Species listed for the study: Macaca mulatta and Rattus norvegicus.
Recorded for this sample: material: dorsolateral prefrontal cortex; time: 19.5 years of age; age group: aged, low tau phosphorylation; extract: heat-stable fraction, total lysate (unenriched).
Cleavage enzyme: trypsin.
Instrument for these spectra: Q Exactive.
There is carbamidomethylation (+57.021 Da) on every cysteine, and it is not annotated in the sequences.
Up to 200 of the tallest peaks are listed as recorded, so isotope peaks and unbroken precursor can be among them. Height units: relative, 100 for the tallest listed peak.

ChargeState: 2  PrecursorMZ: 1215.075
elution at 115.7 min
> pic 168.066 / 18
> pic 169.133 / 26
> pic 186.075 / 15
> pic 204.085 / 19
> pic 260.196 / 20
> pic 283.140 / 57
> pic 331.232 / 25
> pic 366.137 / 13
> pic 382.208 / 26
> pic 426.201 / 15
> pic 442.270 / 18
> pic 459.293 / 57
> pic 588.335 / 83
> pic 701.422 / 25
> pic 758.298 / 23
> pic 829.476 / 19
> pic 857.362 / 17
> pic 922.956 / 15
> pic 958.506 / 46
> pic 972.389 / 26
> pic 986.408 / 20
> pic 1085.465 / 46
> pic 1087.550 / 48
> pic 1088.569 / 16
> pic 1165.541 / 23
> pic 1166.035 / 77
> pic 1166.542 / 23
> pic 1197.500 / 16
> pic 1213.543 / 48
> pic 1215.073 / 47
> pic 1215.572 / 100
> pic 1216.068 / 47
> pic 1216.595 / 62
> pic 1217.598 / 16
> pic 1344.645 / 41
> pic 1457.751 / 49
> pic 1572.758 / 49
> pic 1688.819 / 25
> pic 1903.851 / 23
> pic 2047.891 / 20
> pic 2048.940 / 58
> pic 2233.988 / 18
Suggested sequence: VPGQGSSEDDLQEEEQIEQAIK, 99%
Chemical formula: C100H161N27O43 | Share of listed intensity explained: 65% | Cleavages seen: 14 of 21 | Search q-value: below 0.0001 | Observed mass: 2428.135 Da | Stretches of unproven order: P2-Q4, G5-S6, S7-D9, Q12-E13, I21-K22
Fragment assignments:
169.133 a2
260.196 y2
283.140 int PGQ
331.232 y3
382.208 b4
442.270 y4-17
459.293 y4
588.335 y5
701.422 y6
829.476 y7
857.362 b9
958.506 y8
972.389 b10
1085.465 b11
1087.550 y9
1165.541 y21^2
1215.073 p^2
1215.572 p^2 iso1
1216.068 p^2 iso2
1344.645 y11
1457.751 y12
1572.758 y13
1903.851 y16
2047.891 y18